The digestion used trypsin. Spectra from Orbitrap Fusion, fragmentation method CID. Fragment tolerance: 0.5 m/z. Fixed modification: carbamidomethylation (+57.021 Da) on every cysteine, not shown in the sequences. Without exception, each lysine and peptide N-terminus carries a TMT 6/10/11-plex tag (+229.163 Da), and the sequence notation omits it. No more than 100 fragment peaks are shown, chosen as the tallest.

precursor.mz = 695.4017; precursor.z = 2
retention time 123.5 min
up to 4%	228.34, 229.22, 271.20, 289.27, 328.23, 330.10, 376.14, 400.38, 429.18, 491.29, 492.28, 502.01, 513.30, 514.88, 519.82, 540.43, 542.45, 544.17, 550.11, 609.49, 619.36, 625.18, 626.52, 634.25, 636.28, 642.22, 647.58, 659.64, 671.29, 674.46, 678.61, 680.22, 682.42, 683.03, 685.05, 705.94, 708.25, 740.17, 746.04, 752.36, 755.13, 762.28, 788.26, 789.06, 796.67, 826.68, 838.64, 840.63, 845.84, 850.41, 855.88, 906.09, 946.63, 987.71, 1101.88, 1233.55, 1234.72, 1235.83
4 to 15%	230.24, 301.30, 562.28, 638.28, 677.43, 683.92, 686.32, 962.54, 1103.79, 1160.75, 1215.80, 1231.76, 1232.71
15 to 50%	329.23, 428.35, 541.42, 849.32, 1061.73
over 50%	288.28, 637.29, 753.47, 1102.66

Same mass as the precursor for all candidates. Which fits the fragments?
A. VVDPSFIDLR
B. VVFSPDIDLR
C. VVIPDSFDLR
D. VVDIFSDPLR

Chosen: C (VVIPDSFDLR).

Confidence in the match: near certain
Marked peaks:
1102.66	b8
288.28	y2
753.47	b5
637.29	y5
541.42	b3
1061.73	y9
849.32	y7
428.35	b2
329.23	b1
1103.79	b8 iso1
962.54	y8
638.28	y5 iso1
1215.80	b9
301.30	a1
840.63	b6
271.20	y2-NH3
513.30	a3
400.38	a2
987.71	b7
752.36	y6
429.18	b2 iso1
850.41	y7 iso1
542.45	b3 iso1